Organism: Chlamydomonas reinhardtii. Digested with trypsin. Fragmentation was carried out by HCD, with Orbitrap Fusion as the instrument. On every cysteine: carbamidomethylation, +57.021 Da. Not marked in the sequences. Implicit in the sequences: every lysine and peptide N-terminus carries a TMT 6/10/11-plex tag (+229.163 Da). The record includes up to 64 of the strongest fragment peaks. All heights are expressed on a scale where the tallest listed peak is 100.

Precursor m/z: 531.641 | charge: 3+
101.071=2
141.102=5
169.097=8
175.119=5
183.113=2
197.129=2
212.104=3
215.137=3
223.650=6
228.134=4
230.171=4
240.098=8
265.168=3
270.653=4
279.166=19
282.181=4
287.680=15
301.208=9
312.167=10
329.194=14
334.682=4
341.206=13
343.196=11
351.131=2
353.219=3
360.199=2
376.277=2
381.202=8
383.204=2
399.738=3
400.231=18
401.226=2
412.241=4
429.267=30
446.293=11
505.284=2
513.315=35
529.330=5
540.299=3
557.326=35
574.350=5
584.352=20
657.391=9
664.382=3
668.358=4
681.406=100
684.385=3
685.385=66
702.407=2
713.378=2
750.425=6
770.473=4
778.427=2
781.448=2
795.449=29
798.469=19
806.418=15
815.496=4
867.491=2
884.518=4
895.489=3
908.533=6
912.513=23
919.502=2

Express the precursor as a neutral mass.
It comes to 1591.901 Da, via (m/z − 1.00728) × 3.

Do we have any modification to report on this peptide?
Negative.

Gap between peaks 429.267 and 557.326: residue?
Difference 128.059, in line with glutamine (Q) (residue mass 128.059).

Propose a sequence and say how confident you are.
AQQQLNPALAPGR
P(correct): 0.99

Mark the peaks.
- 175.119: y1 +R
- 329.194: y3 +PG
- 400.231: y4 +A
- 513.315: y5 +L
- 584.352: y6 +A
- 681.406: y7 +P
- 341.206: y7^2+
- 795.449: y8 +N
- 908.533: y9 +L
- 301.208: b1 +A
- 429.267: b2 +Q
- 557.326: b3 +Q
- 685.385: b4 +Q
- 798.469: b5 +L
- 912.513: b6 +N
- 312.167: y3-NH3
- 383.204: y4-NH3
- 664.382: y7-NH3
- 778.427: y8-NH3
- 412.241: b2-NH3
- 540.299: b3-NH3
- 668.358: b4-NH3
- 781.448: b5-NH3
- 895.489: b6-NH3
- 529.330: a3
- 657.391: a4
- 770.473: a5
- 884.518: a6
- 141.102: internal-PA-CO
- 169.097: internal-PA
- 212.104: internal-NP
- 228.134: internal-LN
- 282.181: internal-PAL
- 353.219: internal-PALA
- 101.071: immonium Q
- 230.171: cleaved tag

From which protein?
PAS domain-containing protein (CHLRE_08g361950v5, A0A2K3DGJ3), residues 1402 to 1414 (shared; other genes: 1).

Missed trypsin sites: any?
Missed sites: 0.

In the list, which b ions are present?
b1, b2, b3, b4, b5 and b6.

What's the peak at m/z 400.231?
Assignment for m/z 400.231: y4, i.e. the last 4 residues (APGR), charge 1+.